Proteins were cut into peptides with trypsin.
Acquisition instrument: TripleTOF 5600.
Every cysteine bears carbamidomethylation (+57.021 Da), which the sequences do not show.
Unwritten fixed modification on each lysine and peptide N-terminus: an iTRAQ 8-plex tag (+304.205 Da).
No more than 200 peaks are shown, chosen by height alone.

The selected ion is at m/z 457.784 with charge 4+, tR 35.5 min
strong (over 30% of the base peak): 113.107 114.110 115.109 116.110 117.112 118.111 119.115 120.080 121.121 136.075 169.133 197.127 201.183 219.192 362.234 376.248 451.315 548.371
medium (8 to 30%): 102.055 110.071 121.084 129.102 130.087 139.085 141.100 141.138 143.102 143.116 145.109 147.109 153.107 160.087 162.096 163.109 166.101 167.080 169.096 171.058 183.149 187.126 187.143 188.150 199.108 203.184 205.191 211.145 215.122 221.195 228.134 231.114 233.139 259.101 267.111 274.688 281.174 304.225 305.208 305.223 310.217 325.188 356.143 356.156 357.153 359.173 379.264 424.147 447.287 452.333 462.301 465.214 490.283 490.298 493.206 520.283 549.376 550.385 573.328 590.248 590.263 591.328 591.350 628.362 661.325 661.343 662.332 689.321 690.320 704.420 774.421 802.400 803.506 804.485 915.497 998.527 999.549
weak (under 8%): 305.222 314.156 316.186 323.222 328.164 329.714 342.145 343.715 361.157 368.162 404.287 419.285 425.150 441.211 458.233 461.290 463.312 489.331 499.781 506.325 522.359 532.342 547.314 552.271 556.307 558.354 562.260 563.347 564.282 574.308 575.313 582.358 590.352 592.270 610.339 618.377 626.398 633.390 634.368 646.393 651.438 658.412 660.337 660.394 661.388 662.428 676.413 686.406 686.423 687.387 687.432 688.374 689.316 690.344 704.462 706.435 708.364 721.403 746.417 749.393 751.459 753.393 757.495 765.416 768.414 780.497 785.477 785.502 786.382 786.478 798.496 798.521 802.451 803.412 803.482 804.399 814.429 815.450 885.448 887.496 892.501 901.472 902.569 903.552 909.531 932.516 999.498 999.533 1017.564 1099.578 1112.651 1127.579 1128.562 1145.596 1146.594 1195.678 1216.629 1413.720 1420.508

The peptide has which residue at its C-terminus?
Lysine [K].

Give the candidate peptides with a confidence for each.
GQTLVVQFTVK
Confidence: confident

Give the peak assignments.
y1 451.315
y2 550.385
y3 651.438
y4 798.496
b1 362.234
b2 490.298
b3 591.350
b4 704.420
b5 803.506
b6 902.569
y4-H2O 780.497
y5-NH3 909.531
b3-H2O 573.328
b3-NH3 574.308
b4-H2O 686.406
b4-NH3 687.387
b5-H2O 785.477
b5-NH3 786.478
a2 462.301
a3 563.347
reporter ion 113.107
reporter ion 114.110
reporter ion 115.109
reporter ion 116.110
reporter ion 117.112
reporter ion 118.111
reporter ion 119.115
reporter ion 121.121
b3-NH3+i 575.313